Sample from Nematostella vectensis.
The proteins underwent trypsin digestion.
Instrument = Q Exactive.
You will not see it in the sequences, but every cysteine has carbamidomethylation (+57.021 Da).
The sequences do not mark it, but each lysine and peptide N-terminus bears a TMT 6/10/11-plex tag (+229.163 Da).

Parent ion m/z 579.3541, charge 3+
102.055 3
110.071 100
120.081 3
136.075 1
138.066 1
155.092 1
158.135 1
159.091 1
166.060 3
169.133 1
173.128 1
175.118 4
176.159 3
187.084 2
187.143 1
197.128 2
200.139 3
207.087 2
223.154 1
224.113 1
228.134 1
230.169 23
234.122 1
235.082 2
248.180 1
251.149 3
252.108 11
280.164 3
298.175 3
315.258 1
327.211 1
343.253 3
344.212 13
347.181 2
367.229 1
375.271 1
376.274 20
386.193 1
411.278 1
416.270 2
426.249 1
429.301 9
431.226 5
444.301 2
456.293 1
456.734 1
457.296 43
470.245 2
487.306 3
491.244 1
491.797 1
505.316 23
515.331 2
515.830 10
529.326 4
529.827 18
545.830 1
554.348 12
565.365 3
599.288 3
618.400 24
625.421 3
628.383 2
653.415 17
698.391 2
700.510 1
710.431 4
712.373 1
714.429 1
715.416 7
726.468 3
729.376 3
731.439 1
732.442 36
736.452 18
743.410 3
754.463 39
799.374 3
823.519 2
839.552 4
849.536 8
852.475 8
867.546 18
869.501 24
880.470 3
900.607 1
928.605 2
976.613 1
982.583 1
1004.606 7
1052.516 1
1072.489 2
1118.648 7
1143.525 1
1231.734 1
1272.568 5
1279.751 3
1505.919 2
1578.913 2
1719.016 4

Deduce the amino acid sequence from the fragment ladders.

The precursor has m/z 579.3541 and charge 3+, which gives a neutral mass of 1735.040 Da.

For the y series, read from the C-terminus and start from water plus a proton (19.018):
y1 376.274: +357.256 = K(+229.16)
y2 505.316: +129.042 = E
y3 618.400: +113.084 = L/I
y4 732.442: +114.042 = N
y5 869.501: +137.059 = H
y6 982.583: +113.082 = L/I
y 1279.751: +297.168 = a gap that this step does not resolve
Last y ion to MH+: 456.30 = a gap that could be A + R, or L/I + N, or Q + V, after taking off the terminal +229.16

We read the b series from the N-terminus, starting from a proton (1.007):
b1 344.212: +343.205 = N with the terminal +229.16
b2 457.296: +113.084 = L/I
b3 554.348: +97.052 = P
b4 653.415: +99.067 = V
b5 754.463: +101.048 = T
b6 867.546: +113.083 = L/I
b7 1004.606: +137.060 = H
b8 1118.648: +114.042 = N
b9 1231.734: +113.086 = L/I
The last b ion falls 486.30 short of MH+ minus water, which corresponds to a gap that could be E + K(+229.16)

The peptide in the match is NIPVTIHNLEK, at 1735.040 Da by calculation. Note that the steps do not separate L from I.

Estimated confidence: 99%
Peak identities: 110.071 -> H immonium; 457.296 -> b2; 754.463 -> b5; 732.442 -> y4; 618.400 -> y3; 869.501 -> y5; 505.316 -> y2; 230.169 -> tag ion; 376.274 -> y1; 867.546 -> b6; 736.452 -> b5-H2O; 653.415 -> b4; 344.212 -> b1; 554.348 -> b3; 252.108 -> int. HN; 429.301 -> a2; 849.536 -> b6-H2O; 852.475 -> y5-NH3; 715.416 -> y4-NH3; 1004.606 -> b7; 1118.648 -> b8; 839.552 -> a6; 280.164 -> int. PVT-H2O; 726.468 -> a5; 1279.751 -> y9; 625.421 -> a4; 102.055 -> E immonium; 487.306 -> y2-H2O; 251.149 -> int. IH; 200.139 -> int. NL-CO; 298.175 -> int. PVT; 197.128 -> int. PV; 169.133 -> int. PV-CO; 223.154 -> int. IH-CO; 491.797 -> y6^2+; 224.113 -> int. HN-CO; 982.583 -> y6; 426.249 -> y5-H2O^2+; 1231.734 -> b9; 976.613 -> a7; 714.429 -> y4-H2O; 228.134 -> int. NL